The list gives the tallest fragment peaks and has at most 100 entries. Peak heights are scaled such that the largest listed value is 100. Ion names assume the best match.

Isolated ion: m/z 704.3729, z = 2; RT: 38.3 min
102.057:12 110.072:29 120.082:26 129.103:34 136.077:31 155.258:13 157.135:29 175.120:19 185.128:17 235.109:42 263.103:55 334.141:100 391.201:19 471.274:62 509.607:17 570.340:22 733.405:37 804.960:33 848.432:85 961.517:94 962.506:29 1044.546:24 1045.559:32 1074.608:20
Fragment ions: 334.141 (b_3), 961.517 (y_8), 848.432 (y_7), 471.274 (y_4), 263.103 (b_2), 235.109 (a_2), 733.405 (y_6), 136.077 (Imm-Y), 157.135 (int AL-CO), 120.082 (Imm-F), 570.340 (y_5), 1074.608 (y_9), 175.120 (y_1), 185.128 (int AL)
Proposed peptide: DFALLDYVPAQR
Estimated probability: 0.99
Mods: none | Formula: C65H98N16O19 | Monoisotopic mass: 1406.7194 Da | Error: +8.4 ppm | Intensity explained: 72% | Backbone bonds with an ion: 8 of 11 | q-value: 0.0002 | Protein match: DUF362 domain-containing protein (C3Y92_14445, A0A4P6HNK6) | Location: 324-335 | Neutral mass: 1406.731 Da

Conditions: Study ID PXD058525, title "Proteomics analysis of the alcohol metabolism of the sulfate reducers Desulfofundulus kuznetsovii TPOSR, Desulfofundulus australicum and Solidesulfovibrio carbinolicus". Experimental condition: material: cells; genotype: wild type; treatment: electron donor: ethanol; dose: 20 mM; medium: sulfate basal medium with cobalt and vitamin B12; time: mid-exponential phase. Digestion was done with trypsin. Precursors were fragmented using HCD; instrument: Orbitrap Exploris 480.